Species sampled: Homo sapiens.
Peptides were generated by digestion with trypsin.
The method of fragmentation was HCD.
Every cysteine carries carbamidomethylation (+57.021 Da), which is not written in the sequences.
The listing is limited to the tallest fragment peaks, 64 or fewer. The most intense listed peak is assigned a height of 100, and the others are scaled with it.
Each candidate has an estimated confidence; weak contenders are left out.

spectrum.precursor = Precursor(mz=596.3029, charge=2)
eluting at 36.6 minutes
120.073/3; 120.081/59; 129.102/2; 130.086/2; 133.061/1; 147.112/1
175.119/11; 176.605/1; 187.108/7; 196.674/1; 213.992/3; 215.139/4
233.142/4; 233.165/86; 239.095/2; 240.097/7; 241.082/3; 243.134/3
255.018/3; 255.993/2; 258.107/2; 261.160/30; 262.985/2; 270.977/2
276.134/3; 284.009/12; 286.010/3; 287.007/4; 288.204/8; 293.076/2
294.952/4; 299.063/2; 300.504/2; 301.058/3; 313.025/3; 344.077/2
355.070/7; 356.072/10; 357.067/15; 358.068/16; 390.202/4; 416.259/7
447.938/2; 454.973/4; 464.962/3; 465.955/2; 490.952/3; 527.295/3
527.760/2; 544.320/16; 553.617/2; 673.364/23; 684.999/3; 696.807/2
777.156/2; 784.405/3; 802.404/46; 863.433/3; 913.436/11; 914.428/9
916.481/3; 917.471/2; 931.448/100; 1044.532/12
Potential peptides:
#1 FLEEEQQLR: 0.70
#2 FLQ(deam)EEQQLR: 0.20
The fragments do not clearly separate these candidates.
Neutral mass: 1190.591 Da
Peak labels, assuming the first: 931.448 [y(7)], 233.165 [a(2)], 120.081 [immonium F], 802.404 [y(6)], 261.160 [b(2)], 673.364 [y(5)], 544.320 [y(4)], 1044.532 [y(8)], 913.436 [y(7)-H2O], 175.119 [y(1)], 914.428 [y(7)-NH3], 288.204 [y(2)], 416.259 [y(3)], 240.097 [EQ-H2O internal], 390.202 [b(3)], 215.139 [LE-CO internal], 527.295 [y(4)-NH3], 243.134 [LE internal], 258.107 [EQ internal]